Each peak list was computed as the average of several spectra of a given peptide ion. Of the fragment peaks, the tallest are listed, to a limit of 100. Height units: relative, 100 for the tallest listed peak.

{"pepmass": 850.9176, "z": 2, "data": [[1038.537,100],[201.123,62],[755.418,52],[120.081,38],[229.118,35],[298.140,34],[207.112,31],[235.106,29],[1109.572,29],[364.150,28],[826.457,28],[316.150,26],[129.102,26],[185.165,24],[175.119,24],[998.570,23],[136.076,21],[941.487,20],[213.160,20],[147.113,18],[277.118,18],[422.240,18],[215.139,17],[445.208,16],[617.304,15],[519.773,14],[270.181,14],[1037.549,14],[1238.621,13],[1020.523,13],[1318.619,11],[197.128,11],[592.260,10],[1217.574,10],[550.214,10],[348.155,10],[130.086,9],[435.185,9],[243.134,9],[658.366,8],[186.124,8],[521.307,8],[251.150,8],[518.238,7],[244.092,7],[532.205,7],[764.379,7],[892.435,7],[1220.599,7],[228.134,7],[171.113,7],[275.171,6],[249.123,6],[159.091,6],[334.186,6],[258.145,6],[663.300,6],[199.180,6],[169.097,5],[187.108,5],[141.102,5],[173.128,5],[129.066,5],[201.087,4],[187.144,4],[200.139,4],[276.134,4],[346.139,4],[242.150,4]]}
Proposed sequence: DISFEAPN[+0.9840]APHVFQK
Probability correct: 99%
Modified residues: deamidation on N8
Theoretical neutral mass: 1699.8206 Da
Explained intensity: 71%
Bonds covered: 13 of 14
From protein: Protein-export protein SecB (secB, P0AG86)
Protein's organism: Escherichia coli
Annotation:
m/z 147.113: y_1
m/z 275.171: y_2
m/z 422.240: y_3
m/z 521.307: y_4
m/z 658.366: y_5
m/z 755.418: y_6
m/z 826.457: y_7
m/z 941.487: y_8
m/z 1038.537: y_9
m/z 519.773: y_9++
m/z 1109.572: y_10
m/z 1238.621: y_11
m/z 229.118: b_2
m/z 316.150: b_3
m/z 592.260: b_5
m/z 663.300: b_6
m/z 129.102: y_1-H2O
m/z 130.086: y_1-NH3
m/z 258.145: y_2-NH3
m/z 1220.599: y_11-H2O
m/z 298.140: b_3-H2O
m/z 445.208: b_4-H2O
m/z 201.123: a_2
m/z 141.102: internal AP-CO
m/z 169.097: internal AP
m/z 201.087: internal EA
m/z 207.112: internal SF-CO
m/z 235.106: internal SF
m/z 249.123: internal FE-CO
m/z 276.134: internal FQ
m/z 277.118: internal FE
m/z 334.186: internal PHV
m/z 346.139: internal SFE-H2O
m/z 348.155: internal FEA
m/z 364.150: internal SFE
m/z 435.185: internal SFEA
m/z 518.238: internal PN[+0.9840]APH
m/z 617.304: internal PN[+0.9840]APHV
m/z 120.081: imm. F

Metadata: Sample from Escherichia coli. Fragmentation was done with HCD.